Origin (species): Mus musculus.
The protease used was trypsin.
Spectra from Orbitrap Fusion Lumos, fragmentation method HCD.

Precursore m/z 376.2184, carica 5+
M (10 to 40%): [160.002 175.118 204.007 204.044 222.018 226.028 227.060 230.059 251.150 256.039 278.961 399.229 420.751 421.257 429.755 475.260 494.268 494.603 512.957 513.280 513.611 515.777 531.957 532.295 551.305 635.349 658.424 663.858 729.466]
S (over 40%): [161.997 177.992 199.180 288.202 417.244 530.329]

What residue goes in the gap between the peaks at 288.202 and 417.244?
Between the peaks lies a gap of 129.042, matching glutamate (E), for which the residue mass is 129.043.

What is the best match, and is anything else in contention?
ILIHQK(gg)GDEAKLEIR (prob. 0.99)

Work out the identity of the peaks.
175.118: y1, 199.180: a2, 251.150: int. IH, 288.202: y2, 417.244: y3, 420.751: y7-18(2+), 429.755: y7(2+), 515.777: y9(2+), 530.329: y4, 658.424: y5, 729.466: y6

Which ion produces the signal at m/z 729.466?
mz=729.466; ion=y6; description=the last 6 residues (AKLEIR), charge 1+

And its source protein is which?
Titin (Ttn, A2ASS6), residues 9389 to 9403.

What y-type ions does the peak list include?
y1, y2, y3, y4, y5, y6, y7 and y9.